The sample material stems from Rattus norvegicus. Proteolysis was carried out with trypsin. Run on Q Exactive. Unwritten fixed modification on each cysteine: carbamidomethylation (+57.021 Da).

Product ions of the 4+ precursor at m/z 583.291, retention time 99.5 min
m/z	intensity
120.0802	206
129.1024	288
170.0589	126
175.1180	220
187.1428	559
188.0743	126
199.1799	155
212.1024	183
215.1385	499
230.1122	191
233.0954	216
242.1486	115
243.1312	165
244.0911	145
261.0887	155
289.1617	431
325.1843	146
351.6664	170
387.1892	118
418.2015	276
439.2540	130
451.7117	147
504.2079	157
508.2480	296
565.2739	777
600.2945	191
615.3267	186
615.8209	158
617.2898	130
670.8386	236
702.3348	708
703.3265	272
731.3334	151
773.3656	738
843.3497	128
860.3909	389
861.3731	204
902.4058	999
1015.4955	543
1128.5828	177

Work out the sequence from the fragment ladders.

In neutral form, the 4+ precursor at m/z 583.291 has a mass of 2329.135 Da.

From a start of water plus a proton (19.018), the y ions read from the C-terminal end:
y1 175.1180: +156.1002 = R
y2 289.1617: +114.0437 = N
y3 418.2015: +129.0398 = E
y4 565.2739: +147.0724 = F
y5 702.3348: +137.0609 = H
y6 773.3656: +71.0308 = A
y7 902.4058: +129.0402 = E
y8 1015.4955: +113.0897 = L/I
y9 1128.5828: +113.0873 = L/I
Mass difference, last y ion to MH+: 1201.56 = residues left unassigned

The b series is read from the N-terminus and starts from a proton (1.007):
b2 261.0887: +260.0814 = maybe E + M; order not shown
b4 504.2079: +243.1192 = maybe D + K, or G + W, or R + S; order not shown
b5 617.2898: +113.0819 = L/I
b6 731.3334: +114.0436 = N
b7 860.3909: +129.0575 = E

Across the two ladders, b 860.3909 to the complement of y 1128.5828: 342.18 = maybe R + W; order not shown

Combined: {260.0814}{243.1192}LNE{342.18}LLEAHFENR. These steps give only the mass of each gap. L = Leu or Ile.

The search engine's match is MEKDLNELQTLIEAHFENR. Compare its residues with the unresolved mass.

The gap of 260.0814 is ME, calculated 260.083.
The gap of 243.1192 is KD, calculated 243.122.
The gap of 342.18 is LQT, calculated 342.190.
Whole peptide: calculated 2329.137 Da, measured 2329.135.

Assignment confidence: 99%
Interpreted peaks: 902.41: y(7)+ | 565.27: y(4)+ | 773.37: y(6)+ | 702.33: y(5)+ | 187.14: int. TL-CO | 1015.50: y(8)+ | 215.14: int. TL | 289.16: y(2)+ | 860.39: b(7)+ | 508.25: y(8)++ | 418.20: y(3)+ | 670.84: y(11)-NH3++ | 175.12: y(1)+ | 233.10: a(2)+ | 120.08: imm(F) | 230.11: int. QT | 615.33: y(10)++ | 212.10: int. QT-H2O | 1128.58: y(9)+ | 351.67: y(5)++ | 243.13: int. EL | 504.21: b(4)+ | 261.09: b(2)+ | 731.33: b(6)+ | 451.71: y(7)++ | 244.09: int. NE | 617.29: b(5)+ | 843.35: b(7)-NH3+ | 387.19: y(6)++ | 242.15: int. LQ